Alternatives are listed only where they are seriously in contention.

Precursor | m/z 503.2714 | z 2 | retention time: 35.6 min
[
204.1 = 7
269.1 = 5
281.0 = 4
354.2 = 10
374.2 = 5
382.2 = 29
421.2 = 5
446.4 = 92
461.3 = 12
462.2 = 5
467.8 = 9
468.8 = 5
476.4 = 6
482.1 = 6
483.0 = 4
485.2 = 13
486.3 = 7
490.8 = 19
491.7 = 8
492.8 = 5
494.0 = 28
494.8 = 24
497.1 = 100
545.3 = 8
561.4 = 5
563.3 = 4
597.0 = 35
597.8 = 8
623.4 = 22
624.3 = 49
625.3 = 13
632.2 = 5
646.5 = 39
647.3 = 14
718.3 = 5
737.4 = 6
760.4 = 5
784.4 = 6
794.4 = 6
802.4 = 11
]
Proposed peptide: GGPGLYSGIGK (0.99)
Molecular formula: C45H72N12O14; Theoretical neutral mass: 1004.5291 Da; Precursor error: -0.8 ppm; Share of listed intensity explained: 41%; Cleavages seen: 7 of 10; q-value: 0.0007
Peak annotations: 204.1 is y2, 269.1 is b4, 354.2 is a5, 374.2 is y4, 382.2 is b5, 446.4 is y9^2, 461.3 is y5, 462.2 is y5 isotope, 545.3 is b6, 624.3 is y6, 625.3 is y6 isotope, 632.2 is b7, 737.4 is y7, 784.4 is b9-18, 794.4 is y8, 802.4 is b9

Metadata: Enzyme: trypsin. Fragmentation type: CID. Fragment tolerance: 0.5 m/z.